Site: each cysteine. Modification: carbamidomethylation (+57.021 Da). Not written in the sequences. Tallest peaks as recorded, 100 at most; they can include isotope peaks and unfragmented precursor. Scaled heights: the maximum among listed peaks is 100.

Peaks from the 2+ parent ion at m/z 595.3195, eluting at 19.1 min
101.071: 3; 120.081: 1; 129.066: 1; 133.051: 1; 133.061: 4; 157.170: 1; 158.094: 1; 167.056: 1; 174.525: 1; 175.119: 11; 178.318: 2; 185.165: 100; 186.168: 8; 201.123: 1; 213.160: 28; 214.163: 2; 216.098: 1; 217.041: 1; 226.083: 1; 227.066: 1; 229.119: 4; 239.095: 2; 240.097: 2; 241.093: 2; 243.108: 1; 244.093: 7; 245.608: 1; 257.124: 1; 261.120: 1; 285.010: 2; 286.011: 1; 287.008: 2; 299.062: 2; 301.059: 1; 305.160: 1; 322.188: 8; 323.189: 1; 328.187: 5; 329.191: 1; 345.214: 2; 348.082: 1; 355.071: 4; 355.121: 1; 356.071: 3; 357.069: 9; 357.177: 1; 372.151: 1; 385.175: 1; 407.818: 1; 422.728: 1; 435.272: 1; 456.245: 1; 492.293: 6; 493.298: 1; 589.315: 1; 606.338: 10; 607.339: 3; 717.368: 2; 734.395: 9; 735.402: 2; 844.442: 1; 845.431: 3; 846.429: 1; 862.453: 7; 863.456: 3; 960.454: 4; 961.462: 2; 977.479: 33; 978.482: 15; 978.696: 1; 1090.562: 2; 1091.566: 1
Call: VIDQQNGLFR - confident
Elemental formula: C52H84N16O16
Theoretical neutral mass: 1188.6251 Da
Matched intensity: 85%
Backbone bonds with an ion: 9 of 9
Measured neutral mass: 1188.624 Da
Order taken from the database: none
Assigned peaks:
175.119: y1
322.188: y2
435.272: y3
492.293: y4
606.338: y5
734.395: y6
862.453: y7
977.479: y8
1090.562: y9
213.160: b2
328.187: b3
456.245: b4
158.094: y1-NH3
305.160: y2-NH3
589.315: y5-NH3
717.368: y6-NH3
845.431: y7-NH3
960.454: y8-NH3
185.165: a2
201.123: int ID-CO
216.098: int DQ-CO
229.119: int ID
243.108: int QN
244.093: int DQ
257.124: int QQ
357.177: int IDQ
372.151: int DQQ
101.071: imm(Q)
120.081: imm(F)
186.168: a2 M+1
214.163: b2 M+1
323.189: y2 M+1
329.191: b3 M+1
493.298: y4 M+1
607.339: y5 M+1
735.402: y6 M+1
846.429: y7-NH3 M+1
863.456: y7 M+1
961.462: y8-NH3 M+1
978.482: y8 M+1
1091.566: y9 M+1

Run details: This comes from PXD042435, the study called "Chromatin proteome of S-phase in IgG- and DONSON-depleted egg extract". Organism: Xenopus laevis. Sample conditions: material: egg extract replicating chromatin; fraction: band 08. Proteins were proteolysed with trypsin. Data were collected on Orbitrap Fusion Lumos.